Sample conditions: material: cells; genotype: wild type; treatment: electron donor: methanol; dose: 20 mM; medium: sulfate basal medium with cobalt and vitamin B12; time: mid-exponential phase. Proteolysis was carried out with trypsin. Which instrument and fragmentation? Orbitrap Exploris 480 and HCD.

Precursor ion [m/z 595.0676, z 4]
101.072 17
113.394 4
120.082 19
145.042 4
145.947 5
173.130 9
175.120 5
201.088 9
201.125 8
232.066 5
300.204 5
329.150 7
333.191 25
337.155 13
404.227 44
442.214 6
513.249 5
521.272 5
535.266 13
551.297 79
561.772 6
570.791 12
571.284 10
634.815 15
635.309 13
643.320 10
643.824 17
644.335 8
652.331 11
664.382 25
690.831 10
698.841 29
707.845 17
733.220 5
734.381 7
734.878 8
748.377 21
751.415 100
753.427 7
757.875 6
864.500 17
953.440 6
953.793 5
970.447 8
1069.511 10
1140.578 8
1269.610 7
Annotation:
  175.120 y1
  333.191 y3
  404.227 y4
  551.297 y5
  664.382 y6
  751.415 y7
  864.500 y8
  643.824 b11 2+
  707.845 b12 2+
  734.381 y7-NH3
  337.155 b3-NH3
  970.447 b8-NH3
  1069.511 b9-NH3
  535.266 b9-NH3 2+
  1269.610 b11-NH3
  634.815 b11-H2O 2+
  635.309 b11-NH3 2+
  698.841 b12-H2O 2+
  748.377 b13-H2O 2+
  101.072 a1
  173.130 int. IS-CO
  201.088 int. AE
  201.125 int. IS
  329.150 int. AEQ
  442.214 int. PMNV
  513.249 int. PMNVA
  120.082 imm. F
Top candidate: QPQYKPMNVAEQVISLFAGTR, probability 0.90
Modified residues: none | Calculated monoisotopic mass: 2376.2260 Da | Intensity explained: 79% | Bond coverage: 9 of 20 | Protein: ATP synthase subunit alpha (atpA, A0A4P6HP40) | Residues: 422-442 | Neutral mass: 2376.241 Da | Order taken from the database: Q1-E11, G19-T20